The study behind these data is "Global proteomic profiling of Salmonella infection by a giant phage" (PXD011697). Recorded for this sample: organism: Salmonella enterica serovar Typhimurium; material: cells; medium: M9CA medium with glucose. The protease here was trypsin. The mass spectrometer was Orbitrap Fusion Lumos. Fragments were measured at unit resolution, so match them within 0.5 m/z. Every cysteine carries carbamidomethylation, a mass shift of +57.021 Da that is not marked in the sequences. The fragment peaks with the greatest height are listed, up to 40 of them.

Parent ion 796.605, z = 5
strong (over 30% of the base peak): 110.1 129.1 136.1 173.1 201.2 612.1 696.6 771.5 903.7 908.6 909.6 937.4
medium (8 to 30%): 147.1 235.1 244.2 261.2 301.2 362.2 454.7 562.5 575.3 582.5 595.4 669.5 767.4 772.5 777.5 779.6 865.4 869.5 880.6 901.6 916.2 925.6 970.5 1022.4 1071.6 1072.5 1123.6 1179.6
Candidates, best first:
  TVLTHSGVLYVTDDGKHIIQGPM(+15.99)YDVSGAHPVNVTNK (high, 99%)
Mods: oxidation on M23
Peaks accounted for: imm(H) = 110.1 | y1-H2O = 129.1 | imm(Y) = 136.1 | y1 = 147.1 | a2 = 173.1 | b2 = 201.2 | y2-NH3 = 244.2 | y2 = 261.2 | y3 = 362.2 | y8++ or b9++ = 454.7 | y11++ = 562.5 | y5 = 575.3 | y12++ = 612.1 | y13++ = 669.5 | b7 = 696.6 | y7 = 771.5 | y7 M+1 = 772.5 | b8-H2O = 777.5 | y24+++ = 865.4 | y17++ = 901.6 | y25+++ = 903.7 | y8 or b9 = 908.6 | y26+++ = 937.4 | y27+++ = 970.5 | y19++ = 1022.4 | b10 = 1071.6 | b10 M+1 = 1072.5 | y11 = 1123.6